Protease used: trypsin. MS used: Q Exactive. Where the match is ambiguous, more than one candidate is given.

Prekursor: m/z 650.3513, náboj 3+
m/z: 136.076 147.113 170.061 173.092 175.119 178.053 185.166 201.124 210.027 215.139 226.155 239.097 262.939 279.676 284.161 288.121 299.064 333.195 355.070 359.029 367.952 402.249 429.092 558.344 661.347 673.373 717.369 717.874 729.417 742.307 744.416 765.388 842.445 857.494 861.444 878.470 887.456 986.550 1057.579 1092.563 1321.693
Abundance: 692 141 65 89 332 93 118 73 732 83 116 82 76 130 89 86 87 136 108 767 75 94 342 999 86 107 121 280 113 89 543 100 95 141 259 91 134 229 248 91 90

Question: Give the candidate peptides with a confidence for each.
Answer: VKDTAITYAELADPKWK
Estimated confidence: 99%

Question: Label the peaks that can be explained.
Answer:
136.076	immonium Y
147.113	y1
173.092	internal-TA
215.139	internal-IT
226.155	internal-PK
279.676	y4++
288.121	internal-DTA
333.195	y2
558.344	y4
661.347	y11++
673.373	y5
729.417	b7
744.416	y6
857.494	y7
861.444	y15++
986.550	y8
1057.579	y9
1092.563	b10
1321.693	y11

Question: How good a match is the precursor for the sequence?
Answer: Compared with the calculated m/z (650.3508), the error amounts to +0.8 ppm.